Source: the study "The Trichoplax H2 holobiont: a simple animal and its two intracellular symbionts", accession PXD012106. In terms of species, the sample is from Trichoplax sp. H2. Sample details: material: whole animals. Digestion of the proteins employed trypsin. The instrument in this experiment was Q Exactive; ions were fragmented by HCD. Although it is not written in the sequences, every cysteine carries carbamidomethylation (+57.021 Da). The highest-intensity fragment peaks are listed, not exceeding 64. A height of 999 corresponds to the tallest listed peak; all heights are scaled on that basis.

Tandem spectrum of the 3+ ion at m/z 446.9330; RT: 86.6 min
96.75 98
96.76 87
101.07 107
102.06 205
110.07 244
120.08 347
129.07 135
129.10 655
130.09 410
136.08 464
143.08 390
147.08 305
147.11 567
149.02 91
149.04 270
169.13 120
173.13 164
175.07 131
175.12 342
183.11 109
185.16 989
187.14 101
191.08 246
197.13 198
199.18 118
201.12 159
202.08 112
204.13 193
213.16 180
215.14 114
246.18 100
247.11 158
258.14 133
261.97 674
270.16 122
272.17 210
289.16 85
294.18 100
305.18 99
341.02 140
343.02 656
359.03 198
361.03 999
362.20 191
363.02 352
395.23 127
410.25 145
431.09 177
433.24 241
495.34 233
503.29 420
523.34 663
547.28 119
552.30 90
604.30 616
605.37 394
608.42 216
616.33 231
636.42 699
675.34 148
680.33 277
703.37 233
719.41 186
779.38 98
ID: GRPVLLVGNAGTGK [secure, 99%]
Formula: C58H103N19O17 | Error: -0.6 ppm | Explained intensity: 29% | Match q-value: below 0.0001 | Protein: AAA+ ATPase domain-containing protein (TRIADDRAFT_20411, B3RPT9) | Residues: 2451-2464
Peak identities: [(636.42, "b6"), (523.34, "b5"), (129.10, "y1-H2O"), (604.30, "y7"), (147.11, "y1"), (130.09, "y1-NH3"), (495.34, "a5"), (703.37, "y8"), (608.42, "a6"), (204.13, "y2"), (362.20, "y4"), (410.25, "b4"), (547.28, "y6"), (305.18, "y3")]